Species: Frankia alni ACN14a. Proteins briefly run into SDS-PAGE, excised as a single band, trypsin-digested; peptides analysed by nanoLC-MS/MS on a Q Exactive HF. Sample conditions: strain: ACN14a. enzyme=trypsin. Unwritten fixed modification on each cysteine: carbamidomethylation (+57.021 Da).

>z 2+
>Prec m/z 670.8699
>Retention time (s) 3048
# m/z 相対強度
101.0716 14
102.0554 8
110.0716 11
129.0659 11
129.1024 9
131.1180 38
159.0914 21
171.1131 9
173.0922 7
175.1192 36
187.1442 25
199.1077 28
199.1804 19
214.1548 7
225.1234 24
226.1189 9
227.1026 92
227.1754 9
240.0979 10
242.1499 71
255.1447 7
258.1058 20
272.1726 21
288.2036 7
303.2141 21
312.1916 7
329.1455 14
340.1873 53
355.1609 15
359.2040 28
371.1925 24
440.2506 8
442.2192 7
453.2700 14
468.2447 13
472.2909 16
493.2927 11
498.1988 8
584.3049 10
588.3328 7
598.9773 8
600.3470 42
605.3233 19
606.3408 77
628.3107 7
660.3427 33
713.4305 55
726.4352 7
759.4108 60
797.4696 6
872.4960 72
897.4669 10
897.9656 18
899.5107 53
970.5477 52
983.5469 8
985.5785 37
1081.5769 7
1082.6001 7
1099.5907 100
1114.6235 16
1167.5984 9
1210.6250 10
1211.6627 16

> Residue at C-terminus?
Arginine (R).

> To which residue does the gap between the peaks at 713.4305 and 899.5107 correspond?
The gap amounts to 186.0802; the matching residue is tryptophan (W) at residue mass 186.0793.

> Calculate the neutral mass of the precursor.
Result 1339.725 Da; calc: (m/z − 1.00728) × 2.

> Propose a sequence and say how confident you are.
IQEAWIQLSPR (0.99)

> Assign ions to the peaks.
175.1192  y(1)
272.1726  y(2)
359.2040  y(3)
472.2909  y(4)
600.3470  y(5)
713.4305  y(6)
899.5107  y(7)
970.5477  y(8)
1099.5907  y(9)
242.1499  b(2)
371.1925  b(3)
628.3107  b(5)
255.1447  y(2)-NH3
1081.5769  y(9)-H2O
1210.6250  y(10)-NH3
605.3233  y(10)-H2O²⁺
225.1234  b(2)-NH3
214.1548  a(2)
329.1455  int QEA
101.0716  Imm-Q
102.0554  Imm-E
159.0914  Imm-W

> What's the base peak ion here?
m/z 1099.5907 is labelled y(9), which refers to the last 9 residues (EAWIQLSPR), charge 1+.